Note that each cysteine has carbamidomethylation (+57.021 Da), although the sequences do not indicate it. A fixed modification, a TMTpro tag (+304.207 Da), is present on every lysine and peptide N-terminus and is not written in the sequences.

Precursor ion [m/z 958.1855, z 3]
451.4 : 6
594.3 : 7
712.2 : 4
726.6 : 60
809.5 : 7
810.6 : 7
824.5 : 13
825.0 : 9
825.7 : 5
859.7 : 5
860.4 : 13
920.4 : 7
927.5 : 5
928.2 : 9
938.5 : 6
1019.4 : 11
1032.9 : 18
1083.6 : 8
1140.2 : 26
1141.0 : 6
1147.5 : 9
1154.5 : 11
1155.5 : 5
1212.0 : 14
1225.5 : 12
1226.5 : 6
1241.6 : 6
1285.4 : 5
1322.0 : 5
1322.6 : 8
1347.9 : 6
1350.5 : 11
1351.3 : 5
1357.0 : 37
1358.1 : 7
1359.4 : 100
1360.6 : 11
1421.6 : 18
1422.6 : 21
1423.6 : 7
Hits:
  SSDYYVKPVASEETQEK (prob. 99%)
Elemental formula: C109[13C]21H205N23[15N]6O42
Monoisotopic mass: 2871.5324 Da
Precursor mass error: +0.8 ppm
Intensity explained: 49%
Cleavages seen: 9 of 16
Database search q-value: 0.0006
Protein's organism: Mus musculus
Termini: one end was not made by the enzyme
Marked peaks: y4 809.5, y5 938.5, y7 1154.5, y8 1225.5, y10 1421.6, y11(2+) 927.5, y14(2+) 1140.2, b3 594.3, b6 1019.4, b7(2+) 726.6, b9(2+) 824.5, b10(2+) 860.4, b13(2+) 1032.9, b15(2+) 1147.5, b16(2+) 1212.0, y7 iso1 1155.5, y8 iso1 1226.5, y10 iso1 1422.6

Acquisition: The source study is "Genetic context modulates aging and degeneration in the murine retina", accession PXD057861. Material from Mus musculus was analysed. Sample conditions: material: retina; mixed conditions: nine mouse strains at 4, 12 and 18 months, both sexes, plus pooled carrier channel. Proteins were subjected to digestion with trypsin. Spectra were acquired by CID fragmentation; the instrument was Orbitrap Eclipse. Fragment tolerance: 0.5 m/z.